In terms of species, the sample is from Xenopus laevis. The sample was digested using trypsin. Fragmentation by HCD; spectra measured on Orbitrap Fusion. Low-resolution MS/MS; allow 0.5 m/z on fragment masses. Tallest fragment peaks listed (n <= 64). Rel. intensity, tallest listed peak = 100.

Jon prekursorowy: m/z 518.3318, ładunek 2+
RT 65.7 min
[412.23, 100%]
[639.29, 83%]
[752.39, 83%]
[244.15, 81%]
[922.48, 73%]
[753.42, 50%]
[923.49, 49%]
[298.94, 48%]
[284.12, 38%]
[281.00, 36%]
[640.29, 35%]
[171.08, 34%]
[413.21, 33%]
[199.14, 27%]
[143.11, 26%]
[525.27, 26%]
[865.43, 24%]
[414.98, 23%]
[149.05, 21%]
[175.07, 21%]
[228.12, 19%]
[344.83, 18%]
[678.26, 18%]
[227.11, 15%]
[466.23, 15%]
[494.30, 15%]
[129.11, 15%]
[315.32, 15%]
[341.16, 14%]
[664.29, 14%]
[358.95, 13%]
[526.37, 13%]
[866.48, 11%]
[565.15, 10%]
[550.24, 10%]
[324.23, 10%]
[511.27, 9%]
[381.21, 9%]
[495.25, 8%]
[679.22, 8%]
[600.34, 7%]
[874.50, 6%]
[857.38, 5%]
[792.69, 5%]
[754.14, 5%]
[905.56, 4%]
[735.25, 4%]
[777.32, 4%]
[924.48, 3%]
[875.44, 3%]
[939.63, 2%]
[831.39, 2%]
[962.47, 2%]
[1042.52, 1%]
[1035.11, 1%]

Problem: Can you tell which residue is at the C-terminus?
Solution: K = lysine.

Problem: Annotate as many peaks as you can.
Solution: 244.15 y2 +PK, 315.32 y3 +A, 412.23 y4 +P, 525.27 y5 +L, 639.29 y6 +N, 752.39 y7 +L, 865.43 y8 +L, 922.48 y9 +G, 171.08 b2 +LG, 284.12 b3 +L, 511.27 b5 +LN, 129.11 y1-18, 227.11 y2-17, 735.25 y7-17, 905.56 y9-17, 494.30 b5-17, 143.11 a2, 413.21 y4 M+1, 640.29 y6 M+1, 753.42 y7 M+1, 866.48 y8 M+1, 923.49 y9 M+1

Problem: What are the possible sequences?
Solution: LGLLNLPAPK (0.99)

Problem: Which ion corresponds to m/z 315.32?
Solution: Assignment for m/z 315.32: y3, i.e. the last 3 residues (APK), charge 1+.

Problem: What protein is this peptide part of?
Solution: Cell division cycle 5-like protein (cdc5l.L, A1A5J6), residues 479 to 488 (other genes whose proteins hold it: 2).

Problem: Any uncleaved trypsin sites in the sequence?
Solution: No, none.